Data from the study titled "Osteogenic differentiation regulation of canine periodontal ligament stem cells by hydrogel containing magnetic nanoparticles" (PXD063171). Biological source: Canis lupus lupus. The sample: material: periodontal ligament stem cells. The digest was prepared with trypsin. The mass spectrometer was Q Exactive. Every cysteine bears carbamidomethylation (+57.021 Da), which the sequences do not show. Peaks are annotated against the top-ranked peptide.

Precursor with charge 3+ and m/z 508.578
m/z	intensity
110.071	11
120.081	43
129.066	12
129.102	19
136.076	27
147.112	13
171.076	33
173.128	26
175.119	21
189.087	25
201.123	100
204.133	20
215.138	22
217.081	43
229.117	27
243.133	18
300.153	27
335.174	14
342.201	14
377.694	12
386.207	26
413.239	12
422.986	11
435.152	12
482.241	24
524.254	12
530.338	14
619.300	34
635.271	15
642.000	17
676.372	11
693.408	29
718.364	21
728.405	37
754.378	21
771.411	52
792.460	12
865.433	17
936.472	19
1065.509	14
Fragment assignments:
m/z 147.112: y1+ +K
m/z 204.133: y2+ +G
m/z 335.174: y3+ +M
m/z 482.241: y4+ +F
m/z 619.300: y5+ +H
m/z 718.364: y6+ +V
m/z 865.433: y7+ +F
m/z 936.472: y8+ +A
m/z 1065.509: y9+ +E
m/z 217.081: b2+ +TD
m/z 129.102: y1-H2O+
m/z 524.254: y9-H2O++
m/z 189.087: a2+
m/z 110.071: imm. H
m/z 120.081: imm. F
Best candidate: TDLEEAFVHFMGK
Estimated confidence: 99%
Mods: none
Chemical formula: C69H102N16O21S
Theoretical neutral mass: 1522.7126 Da
Share of listed intensity explained: 35%
Bonds covered: 10 of 12
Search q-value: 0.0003
Measured neutral mass: 1522.712 Da